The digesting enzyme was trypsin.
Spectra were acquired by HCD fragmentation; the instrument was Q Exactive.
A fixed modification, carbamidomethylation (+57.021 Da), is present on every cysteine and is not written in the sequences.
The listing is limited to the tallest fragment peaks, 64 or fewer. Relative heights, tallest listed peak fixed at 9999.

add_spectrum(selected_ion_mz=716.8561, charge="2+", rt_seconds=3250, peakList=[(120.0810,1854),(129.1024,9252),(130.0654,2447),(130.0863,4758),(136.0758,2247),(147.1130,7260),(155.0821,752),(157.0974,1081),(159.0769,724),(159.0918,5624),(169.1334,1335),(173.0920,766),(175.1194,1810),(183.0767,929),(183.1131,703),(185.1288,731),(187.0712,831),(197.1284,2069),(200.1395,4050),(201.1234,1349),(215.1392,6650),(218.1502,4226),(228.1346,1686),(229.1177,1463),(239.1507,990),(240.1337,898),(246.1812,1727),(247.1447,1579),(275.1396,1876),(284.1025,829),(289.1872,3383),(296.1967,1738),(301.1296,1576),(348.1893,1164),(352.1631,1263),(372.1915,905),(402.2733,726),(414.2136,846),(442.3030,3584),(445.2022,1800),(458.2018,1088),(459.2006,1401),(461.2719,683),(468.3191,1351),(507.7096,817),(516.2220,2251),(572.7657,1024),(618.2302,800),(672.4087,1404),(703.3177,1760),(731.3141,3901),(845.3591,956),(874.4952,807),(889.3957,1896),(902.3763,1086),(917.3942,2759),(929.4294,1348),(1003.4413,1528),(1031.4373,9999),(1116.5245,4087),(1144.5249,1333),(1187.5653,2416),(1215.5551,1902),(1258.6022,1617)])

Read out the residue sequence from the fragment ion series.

The precursor at m/z 716.8561 with charge 2+ has a neutral mass of 1431.698 Da.

Here is the y series, read from the C-terminus and starting from water plus a proton (19.018):
y1 147.1130: +128.0952 = K
y2 218.1502: +71.0372 = A
y3 289.1872: +71.0370 = A
y4 402.2733: +113.0861 = L/I
Spacing between the final y ion and MH+: 1030.43 = residues left unassigned

Here is the b series, read from the N-terminus and starting from a proton (1.007):
b? 187.0712: +186.0639 = a gap consistent with W, or A + D, or E + G
b? 458.2018: +271.1306 = a gap consistent with D + R
b? 618.2302: +160.0284 = C(+57.02)
b? 731.3141: +113.0839 = L/I
b? 917.3942: +186.0801 = W
b? 1031.4373: +114.0431 = N
b? 1144.5249: +113.0876 = L/I
b? 1215.5551: +71.0302 = A
Whole peptide (MH+, less water) minus the last b ion: 199.14 = a gap consistent with A + K

The steps fix [gap 186.0639][gap 271.1306]CLWNLAAK, where a mass stands for residues that they leave open. Any L could be I.

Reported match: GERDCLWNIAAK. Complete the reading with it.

- GE: calculated 186.064, observed 186.0639
- RD: calculated 271.128, observed 271.1306
The peptide's calculated mass is 1431.693 Da.

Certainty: 0.99
Annotated peaks: 147.1130 y1; 218.1502 y2; 289.1872 y3; 402.2733 y4; 187.0712 b2; 458.2018 b4; 618.2302 b5; 731.3141 b6; 917.3942 b7; 459.2006 b7++; 1031.4373 b8; 516.2220 b8++; 1144.5249 b9; 572.7657 b9++; 1215.5551 b10; 129.1024 y1-H2O; 130.0863 y1-NH3; 200.1395 y2-H2O; 201.1234 y2-NH3; 507.7096 b8-NH3++; 159.0769 a2; 703.3177 a6; 889.3957 a7; 1003.4413 a8; 1116.5245 a9; 1187.5653 a10; 185.1288 int(IA); 228.1346 int(NI); 301.1296 int(WN); 414.2136 int(LWN); 159.0918 imm. W